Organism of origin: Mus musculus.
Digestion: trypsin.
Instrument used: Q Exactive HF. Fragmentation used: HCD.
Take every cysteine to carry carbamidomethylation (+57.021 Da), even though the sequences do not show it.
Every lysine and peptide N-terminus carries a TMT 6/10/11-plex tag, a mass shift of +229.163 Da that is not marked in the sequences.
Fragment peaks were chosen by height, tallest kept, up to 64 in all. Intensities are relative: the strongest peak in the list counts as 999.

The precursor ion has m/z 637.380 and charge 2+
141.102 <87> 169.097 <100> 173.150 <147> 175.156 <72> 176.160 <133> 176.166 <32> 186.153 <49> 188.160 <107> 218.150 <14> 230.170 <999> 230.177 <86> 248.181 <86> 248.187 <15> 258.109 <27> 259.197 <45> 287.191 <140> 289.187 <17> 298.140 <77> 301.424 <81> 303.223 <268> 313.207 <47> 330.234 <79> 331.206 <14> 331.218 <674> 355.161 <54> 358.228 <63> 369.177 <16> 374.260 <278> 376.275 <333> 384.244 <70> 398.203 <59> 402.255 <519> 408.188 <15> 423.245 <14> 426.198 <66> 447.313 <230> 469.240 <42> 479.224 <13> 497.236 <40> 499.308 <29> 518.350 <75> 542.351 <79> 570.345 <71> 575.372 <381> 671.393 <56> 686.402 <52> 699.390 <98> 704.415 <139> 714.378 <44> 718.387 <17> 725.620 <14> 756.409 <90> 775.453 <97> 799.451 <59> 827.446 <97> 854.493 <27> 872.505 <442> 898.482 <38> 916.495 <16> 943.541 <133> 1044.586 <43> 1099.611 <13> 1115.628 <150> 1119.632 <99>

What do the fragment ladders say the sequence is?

Charge 2+ and m/z 637.380 put the neutral mass of the precursor at 1272.745 Da.

y series, read from the C-terminus, starting from water plus a proton (19.018):
y1 376.275: +357.257 = K(+229.16)
y2 447.313: +71.038 = A
y3 518.350: +71.037 = A
y4 575.372: +57.022 = G
y5 704.415: +129.043 = E
y6 775.453: +71.038 = A
y7 872.505: +97.052 = P
y8 943.541: +71.036 = A
End of the y ladder to MH+: 330.21 = T with the terminal +229.16

The b series is read from the N-terminus and starts from a proton (1.007):
b1 331.218: +330.211 = T with the terminal +229.16
b2 402.255: +71.037 = A
b3 499.308: +97.053 = P
b4 570.345: +71.037 = A
b5 699.390: +129.045 = E
b6 756.409: +57.019 = G
b7 827.446: +71.037 = A
b8 898.482: +71.036 = A
Whole peptide (MH+, less water) minus the last b ion: 357.26 = K(+229.16)

The match is TAPAEGAAK (calculated mass 1272.744 Da).

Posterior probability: 0.99
Annotation:
AP-CO internal 141.10
AP internal 169.10
whole tag 230.17
AEG internal 258.11
PAE internal 298.14
a1 303.22
b1 331.22
PAEG internal 355.16
APAE internal 369.18
a2 374.26
y1 376.28
b2-H2O 384.24
b2 402.26
PAEGA internal 426.20
y2 447.31
PAEGAA internal 497.24
b3 499.31
y3 518.35
a4 542.35
b4 570.35
y4 575.37
a5 671.39
y5-H2O 686.40
b5 699.39
y5 704.42
b6 756.41
y6 775.45
a7 799.45
b7 827.45
y7-H2O 854.49
y7 872.51
b8 898.48
y8 943.54